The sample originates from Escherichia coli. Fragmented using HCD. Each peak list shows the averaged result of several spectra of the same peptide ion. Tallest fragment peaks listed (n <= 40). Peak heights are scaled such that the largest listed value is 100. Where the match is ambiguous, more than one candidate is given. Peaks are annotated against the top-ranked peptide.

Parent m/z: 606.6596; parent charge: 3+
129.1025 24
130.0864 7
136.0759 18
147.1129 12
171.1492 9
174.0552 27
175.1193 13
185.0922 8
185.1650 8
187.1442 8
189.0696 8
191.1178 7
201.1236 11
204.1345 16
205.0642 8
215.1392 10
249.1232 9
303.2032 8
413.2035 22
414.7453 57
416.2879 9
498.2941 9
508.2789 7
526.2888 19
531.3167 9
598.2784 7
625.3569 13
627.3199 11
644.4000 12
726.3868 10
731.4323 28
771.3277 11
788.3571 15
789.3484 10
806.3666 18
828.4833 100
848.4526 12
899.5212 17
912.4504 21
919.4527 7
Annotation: 129.1025 is y1-H2O+, 130.0864 is y1-NH3+, 147.1129 is y1+, 185.0922 is PS internal, 187.1442 is TL-CO internal, 201.1236 is SL internal, 204.1345 is y2+, 215.1392 is TL internal, 303.2032 is y3+, 413.2035 is PSLD internal, 414.7453 is y8++, 416.2879 is y4+, 498.2941 is y10-NH3++, 526.2888 is PSLDL internal, 531.3167 is y5+, 625.3569 is PSLDLV internal, 644.4000 is y6+, 731.4323 is y7+, 788.3571 is b7-H2O+, 789.3484 is b7-NH3+, 806.3666 is b7+, 828.4833 is y8+, 899.5212 is y9+, 919.4527 is b8+
ID: W(+3.99)KEGEATLAPSLDLVGK
Estimated probability: 99%
PTMs: oxidation to kynurenine on W1 | Formula: C81H132N20O27 | Calculated mass: 1816.9571 Da | Matched intensity: 71% | Protein: Alkyl hydroperoxide reductase C (ahpC, P0AE08) | Residues: 170-186 | Organism: Escherichia coli | Order not fixed by the main ion series: W1-T7